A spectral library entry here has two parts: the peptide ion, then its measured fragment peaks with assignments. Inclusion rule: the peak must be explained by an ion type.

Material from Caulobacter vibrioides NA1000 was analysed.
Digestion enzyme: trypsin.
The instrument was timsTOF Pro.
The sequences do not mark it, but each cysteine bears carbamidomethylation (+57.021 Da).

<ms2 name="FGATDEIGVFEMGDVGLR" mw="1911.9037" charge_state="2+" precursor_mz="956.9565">
<mz>276.130 345.223 444.290 459.204 492.208 559.310 616.331 621.247 706.339 716.320 734.337 747.381 862.426 876.426 890.426 1023.493 1179.581 1912.911</mz>
<int>5 6 15 5 16 5 4 14 10 8 21 5 5 20 13 26 37 100</int>
<label>"b3" "y3" "y4" "internal TDEI" "b5" "y5" "y6" "b6" "a7" "b7-H2O" "b7" "y7" "a9" "y8" "b9" "y9" "y11" "precursor"</label>
</ms2>
Confidence: very high, 99%

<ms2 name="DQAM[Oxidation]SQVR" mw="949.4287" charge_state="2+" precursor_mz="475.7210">
<mz>226.079 227.064 244.092 274.187 298.102 315.129 402.247 462.164 471.267 472.251 489.278 572.314 636.314 643.351 689.328 707.350 817.399</mz>
<int>3 5 14 10 3 7 11 3 10 5 57 44 41 100 6 72 8</int>
<label>"b2-H2O" "b2-NH3" "b2" "y2" "b3-NH3" "b3" "y3" "b4" "y4-H2O" "y4-NH3" "y4" "y5-CH4SO" "y5" "y6-CH4SO" "y6-H2O" "y6" "y7-H2O"</label>
</ms2>
Confidence: very high, 99%

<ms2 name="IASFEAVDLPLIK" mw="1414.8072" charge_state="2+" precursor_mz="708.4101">
<mz>254.147 272.160 277.117 324.228 348.154 364.150 435.187 439.256 470.333 520.276 530.261 548.271 583.417 601.303 607.346 619.314 698.443 699.401 797.509 868.549 979.584 997.594 1144.661 1231.696</mz>
<int>12 11 14 11 11 11 45 10 96 11 9 16 39 8 8 9 76 13 67 100 15 67 20 28</int>
<label>"b3-H2O" "b3" "internal FE" "internal LPL" "internal FEA" "internal SFE" "internal ASFE" "internal DLPL" "y4" "a5" "b5-H2O" "b5" "y5" "b6-H2O" "y11-H2O(2+)" "b6" "y6" "precursor-H2O(2+)" "y7" "y8" "y9-H2O" "y9" "y10" "y11"</label>
</ms2>
Confidence: very high, 99%

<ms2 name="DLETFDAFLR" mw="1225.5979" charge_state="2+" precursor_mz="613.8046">
<mz>201.122 229.115 271.177 288.200 358.159 435.279 441.201 506.310 604.805 621.333 768.403 869.447 980.491 998.484</mz>
<int>17 6 6 7 15 6 6 60 9 58 71 100 11 28</int>
<label>"a2" "b2" "y2-NH3" "y2" "b3" "y3" "b4-H2O" "y4" "precursor-H2O(2+)" "y5" "y6" "y7" "y8-H2O" "y8"</label>
</ms2>
Confidence: very high, 99%